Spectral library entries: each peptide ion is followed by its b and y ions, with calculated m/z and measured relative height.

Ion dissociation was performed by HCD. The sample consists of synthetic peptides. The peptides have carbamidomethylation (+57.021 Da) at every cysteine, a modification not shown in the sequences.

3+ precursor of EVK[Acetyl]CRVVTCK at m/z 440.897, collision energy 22
[147.113,0.010] "y1",[229.118,0.030] "b2",[254.133,0.010] "y4++",[303.668,0.030] "y5++",[307.143,0.020] "y2"
[381.718,0.220] "y6++",[408.191,0.140] "y3",[461.733,1.000] "y7++",[507.260,0.160] "y4",[546.786,0.900] "y8++"
[596.320,0.040] "y9++",[606.328,0.040] "y5"

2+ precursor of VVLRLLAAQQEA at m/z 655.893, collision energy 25
[199.144,0.180] "b2",[219.098,0.180] "y2",[312.228,0.060] "b3",[347.156,0.430] "y3",[383.271,0.060] "b7++"
[418.789,0.100] "b8++",[468.329,0.110] "b4",[475.215,0.170] "y4",[482.819,0.290] "b9++",[546.252,0.160] "y5"
[546.848,0.380] "b10++",[556.825,0.020] "y10++",[581.413,0.110] "b5",[611.369,0.470] "b11++",[617.289,0.180] "y6"
[694.497,1.000] "b6",[730.373,0.030] "y7",[765.535,0.870] "b7",[836.572,0.790] "b8",[843.457,0.010] "y8"
[964.630,0.830] "b9",[999.558,0.030] "y9",[1092.689,0.380] "b10",[1112.642,0.090] "y10"

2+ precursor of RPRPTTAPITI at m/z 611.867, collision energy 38
[132.102,0.180] "y1",[233.150,0.630] "y2",[254.161,0.100] "b2",[304.685,0.020] "b5++",[355.209,0.150] "b6++"
[390.727,0.350] "b7++",[439.254,1.000] "b8++",[443.286,0.130] "y4",[495.796,0.460] "b9++",[514.324,0.020] "y5"
[533.816,0.060] "y10++",[546.320,0.270] "b10++",[608.363,0.010] "b5",[709.410,0.050] "b6",[780.448,0.230] "b7"
[813.472,0.020] "y8",[877.500,0.030] "b8",[969.573,0.040] "y9",[990.584,0.100] "b9",[1066.625,0.180] "y10"

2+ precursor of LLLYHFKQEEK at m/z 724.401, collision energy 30
[147.113,0.270] "y1",[227.175,1.000] "b2",[276.155,0.230] "y2",[340.259,0.420] "b3",[405.198,0.110] "y3"
[473.243,0.430] "y7++",[533.257,0.180] "y4",[554.775,0.530] "y8++",[586.827,0.030] "b9++",[611.317,0.970] "y9++"
[640.382,0.210] "b5",[651.348,0.160] "b10++",[661.352,0.240] "y5",[667.859,0.410] "y10++",[787.450,0.140] "b6"
[808.420,0.670] "y6",[915.545,0.120] "b7",[945.479,0.850] "y7",[1043.604,0.080] "b8",[1108.542,0.640] "y8"
[1172.646,0.250] "b9",[1221.626,0.380] "y9",[1301.689,0.160] "b10"